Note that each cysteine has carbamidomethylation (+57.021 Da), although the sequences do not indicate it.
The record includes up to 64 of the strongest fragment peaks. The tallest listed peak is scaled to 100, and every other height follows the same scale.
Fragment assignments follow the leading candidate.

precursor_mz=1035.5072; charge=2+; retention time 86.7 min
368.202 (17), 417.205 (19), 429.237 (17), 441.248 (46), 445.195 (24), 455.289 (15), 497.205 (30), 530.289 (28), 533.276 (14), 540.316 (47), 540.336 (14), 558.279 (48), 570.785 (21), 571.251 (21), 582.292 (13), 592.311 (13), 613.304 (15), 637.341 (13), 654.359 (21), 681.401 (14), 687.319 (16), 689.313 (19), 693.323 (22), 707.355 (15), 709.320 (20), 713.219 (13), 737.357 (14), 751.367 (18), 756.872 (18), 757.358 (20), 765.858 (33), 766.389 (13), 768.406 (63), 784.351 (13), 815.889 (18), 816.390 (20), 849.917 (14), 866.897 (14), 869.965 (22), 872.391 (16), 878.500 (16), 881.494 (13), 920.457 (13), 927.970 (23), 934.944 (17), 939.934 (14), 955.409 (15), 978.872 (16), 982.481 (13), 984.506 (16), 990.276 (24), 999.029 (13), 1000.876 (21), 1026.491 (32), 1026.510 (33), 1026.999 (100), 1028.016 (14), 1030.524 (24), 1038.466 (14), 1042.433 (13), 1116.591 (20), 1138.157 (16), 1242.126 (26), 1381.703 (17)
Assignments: y(3) = 441.248, y(4) = 540.316, y(5) = 654.359, y(6) = 768.406, y(7) = 881.494, y(11) = 1381.703, y(12)^2 = 756.872, y(14)^2 = 869.965, b(4) = 445.195, b(5) = 558.279, b(6) = 689.313, b(8) = 955.409, b(9) = 1042.433, b(13)^2 = 765.858, y(5)-17 = 637.341, y(6)-17 = 751.367, precursor-18^2 = 1026.491, precursor-17^2 = 1026.999, SDLL internal = 429.237
Putative IDs:
#1 ESDLLMEHSFLNNVFFK (near certain, 99%)
Modified residues: none | Formula: C95H140N22O28S | Theoretical neutral mass: 2068.9928 Da | Error: +3.4 ppm | Intensity explained: 42% | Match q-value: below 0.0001 | Precursor neutral mass: 2069.000 Da

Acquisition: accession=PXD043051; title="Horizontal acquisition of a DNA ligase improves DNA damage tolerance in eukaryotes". The biological source of the sample is Adineta vaga. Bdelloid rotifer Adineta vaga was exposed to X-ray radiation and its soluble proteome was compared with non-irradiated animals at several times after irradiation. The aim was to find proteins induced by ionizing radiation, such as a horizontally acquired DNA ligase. Sample details: material: whole animal soluble protein extract. The protease here was trypsin. Instrument = timsTOF Pro.